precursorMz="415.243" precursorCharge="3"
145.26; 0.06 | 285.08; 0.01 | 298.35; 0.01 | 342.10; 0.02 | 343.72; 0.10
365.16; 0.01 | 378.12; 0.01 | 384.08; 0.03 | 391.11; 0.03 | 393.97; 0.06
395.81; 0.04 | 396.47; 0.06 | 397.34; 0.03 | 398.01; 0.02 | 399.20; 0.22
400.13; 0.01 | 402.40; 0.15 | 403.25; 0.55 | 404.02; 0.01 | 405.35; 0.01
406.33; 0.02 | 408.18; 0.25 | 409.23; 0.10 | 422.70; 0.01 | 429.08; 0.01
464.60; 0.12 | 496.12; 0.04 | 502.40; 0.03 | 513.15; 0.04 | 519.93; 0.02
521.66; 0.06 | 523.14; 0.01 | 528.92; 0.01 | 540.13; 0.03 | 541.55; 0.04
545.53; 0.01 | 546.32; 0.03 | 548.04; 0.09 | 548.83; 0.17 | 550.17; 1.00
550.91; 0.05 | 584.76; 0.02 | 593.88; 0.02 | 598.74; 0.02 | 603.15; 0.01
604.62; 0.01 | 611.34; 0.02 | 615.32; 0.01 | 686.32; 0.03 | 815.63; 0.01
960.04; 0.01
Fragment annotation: 145.26: b2, 343.72: y6++, 396.47: y11+++, 399.20: y7-H2O++, 408.18: y7++, 464.60: y8++, 502.40: y4, 541.55: y10-H2O++, 546.32: b11++, 550.17: y10++, 611.34: b7-H2O, 686.32: y6
Top hit: GSGNLEAIHVIK[+6.0201]
Confidence in the match: very high, 99%
Modified residues: a heavy SILAC label on K12
Elemental formula: C48[13C]6H92N16O17
Calculated mass: 1242.7028 Da
Bonds covered: 7 of 11
Protein match: T-complex protein 1 subunit beta (Cct2, P80314)
Observed mass: 1242.707 Da
Residues whose order the peaks leave open: G3-N4, A7-I8, H9-I11

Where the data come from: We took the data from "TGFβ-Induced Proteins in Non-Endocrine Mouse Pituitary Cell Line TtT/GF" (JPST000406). The origin of the sample is Mus musculus. The sample: strain: TtT/GF; material: cultured cells; silac mix: vehicle (light) and SB431542 TGFβ receptor I inhibitor (heavy); fraction: fraction 16. Protein digestion was performed with trypsin. These spectra were measured on LTQ Orbitrap. Fragment tolerance: 0.5 m/z.